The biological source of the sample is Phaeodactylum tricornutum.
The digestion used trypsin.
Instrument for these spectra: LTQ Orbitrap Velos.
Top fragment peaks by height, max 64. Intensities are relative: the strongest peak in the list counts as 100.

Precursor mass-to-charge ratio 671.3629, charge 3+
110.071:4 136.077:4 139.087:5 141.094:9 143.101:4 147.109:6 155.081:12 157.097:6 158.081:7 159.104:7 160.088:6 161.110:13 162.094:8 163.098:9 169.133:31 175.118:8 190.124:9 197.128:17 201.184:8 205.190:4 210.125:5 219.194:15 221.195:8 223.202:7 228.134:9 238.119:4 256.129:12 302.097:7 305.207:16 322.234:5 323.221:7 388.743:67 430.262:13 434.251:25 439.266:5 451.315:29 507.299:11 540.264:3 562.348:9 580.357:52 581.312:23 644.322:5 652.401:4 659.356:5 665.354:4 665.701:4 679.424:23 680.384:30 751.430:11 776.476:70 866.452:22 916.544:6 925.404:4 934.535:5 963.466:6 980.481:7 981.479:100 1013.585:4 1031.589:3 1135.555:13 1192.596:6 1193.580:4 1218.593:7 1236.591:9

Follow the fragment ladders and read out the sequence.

A precursor at m/z 671.3629 with charge 3+ means a neutral mass of 2011.067 Da.

Beginning at water plus a proton (19.018), read the y ions from the C-terminus:
y1 451.315: +432.297 = K(+304.21)
y2 580.357: +129.042 = E
y3 679.424: +99.067 = V
y4 776.476: +97.052 = P
y6 934.535: +158.059 = a mass that would fit A + S, or G + T
y7 1031.589: +97.054 = P
The whole peptide (MH+) lies 980.49 above the last y ion, matching a gap, not read here

The b series goes from the N-terminus, and its starting value is a proton (1.007):
b1 434.251: +433.244 = E with the terminal +304.21
b2 581.312: +147.061 = F
b3 680.384: +99.072 = V
b4 751.430: +71.046 = A
b5 866.452: +115.022 = D
b6 981.479: +115.027 = tentatively D
b8 1135.555: +154.076 = a mass that would fit G + P
b9 1236.591: +101.036 = T

b 1135.555 plus y 934.535 differs from the neutral mass plus two protons by 57.01 = G

What the steps support is [+304.2054]-EFVAD[115.027]PGTPVEK[+304.2054]; they leave the rest open.

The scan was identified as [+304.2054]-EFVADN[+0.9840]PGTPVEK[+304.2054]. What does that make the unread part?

- N[+0.9840]: calculated 115.027, observed 115.027
The peptide's calculated mass is 2011.072 Da.

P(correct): 99%
Annotation:
- 155.08: int PG
- 169.13: int PV-CO
- 197.13: int PV
- 238.12: int PGT-H2O
- 256.13: int PGT
- 302.10: int ADN[+0.9840]
- 388.74: y4^2
- 430.26: y5-H2O^2
- 434.25: b1
- 439.27: y5^2
- 451.32: y1
- 507.30: y7-H2O^2
- 562.35: y2-H2O
- 580.36: y2
- 581.31: b2
- 652.40: a3
- 665.35: precursor-H2O^3
- 679.42: y3
- 680.38: b3
- 751.43: b4
- 776.48: y4
- 866.45: b5
- 916.54: y6-H2O
- 934.54: y6
- 963.47: b6-H2O
- 981.48: b6
- 1013.59: y7-H2O
- 1031.59: y7
- 1135.56: b8
- 1218.59: b9-H2O
- 1236.59: b9